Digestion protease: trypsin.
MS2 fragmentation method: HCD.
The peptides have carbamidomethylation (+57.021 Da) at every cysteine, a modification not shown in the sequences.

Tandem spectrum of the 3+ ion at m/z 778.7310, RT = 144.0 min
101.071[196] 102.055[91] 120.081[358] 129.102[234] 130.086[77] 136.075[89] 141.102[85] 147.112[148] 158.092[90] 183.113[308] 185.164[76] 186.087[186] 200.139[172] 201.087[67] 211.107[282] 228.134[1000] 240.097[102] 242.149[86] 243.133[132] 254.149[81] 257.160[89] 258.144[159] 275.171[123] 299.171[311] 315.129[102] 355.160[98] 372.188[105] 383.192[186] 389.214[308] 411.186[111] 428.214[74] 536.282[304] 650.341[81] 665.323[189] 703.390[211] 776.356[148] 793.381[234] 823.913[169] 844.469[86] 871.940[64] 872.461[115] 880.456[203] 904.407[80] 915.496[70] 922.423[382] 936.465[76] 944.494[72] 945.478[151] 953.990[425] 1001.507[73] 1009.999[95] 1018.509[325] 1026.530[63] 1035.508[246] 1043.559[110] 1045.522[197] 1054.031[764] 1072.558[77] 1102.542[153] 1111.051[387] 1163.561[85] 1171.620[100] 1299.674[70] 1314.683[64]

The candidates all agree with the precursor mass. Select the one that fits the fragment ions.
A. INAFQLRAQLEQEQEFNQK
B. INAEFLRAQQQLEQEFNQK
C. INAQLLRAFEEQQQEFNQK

B, which is INAEFLRAQQQLEQEFNQK.

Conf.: 99%
Peak identities:
| m/z | ion |
|---|---|
| 228.13 | b2 |
| 1054.03 | y17^2 |
| 953.99 | y15^2 |
| 1111.05 | y18^2 |
| 922.42 | y7 |
| 120.08 | immonium F |
| 1018.51 | y16^2 |
| 299.17 | b3 |
| 389.21 | y3 |
| 536.28 | y4 |
| 211.11 | b2-NH3 |
| 1035.51 | y8 |
| 129.10 | y1-H2O |
| 793.38 | y6 |
| 880.46 | y14^2 |
| 1045.52 | y17-NH3^2 |
| 101.07 | immonium Q |
| 665.32 | y5 |
| 186.09 | int(NA) |
| 200.14 | a2 |
| 823.91 | y13^2 |
| 258.14 | y2-NH3 |
| 1102.54 | y18-NH3^2 |
| 945.48 | y15-NH3^2 |
| 147.11 | y1 |
| 776.36 | y6-NH3 |
| 243.13 | int(LE) |
| 275.17 | y2 |
| 411.19 | b4-NH3 |
| 1043.56 | b9 |
| 372.19 | y3-NH3 |
| 315.13 | int(NAE) |
| 1171.62 | b10 |
| 1010.00 | y16-NH3^2 |
| 102.06 | immonium E |
| 158.09 | int(NA-CO) |
| 257.16 | y2-H2O |
| 242.15 | int(QL) |
| 844.47 | b7 |
| 1163.56 | y9 |
| 650.34 | b11^2 |
| 904.41 | y7-H2O |
| 130.09 | y1-NH3 |
| 428.21 | b4 |
| 915.50 | b8 |
| 1299.67 | b11 |
| 201.09 | int(AE) |
| 871.94 | y14-NH3^2 |
| 1026.53 | b9-NH3 |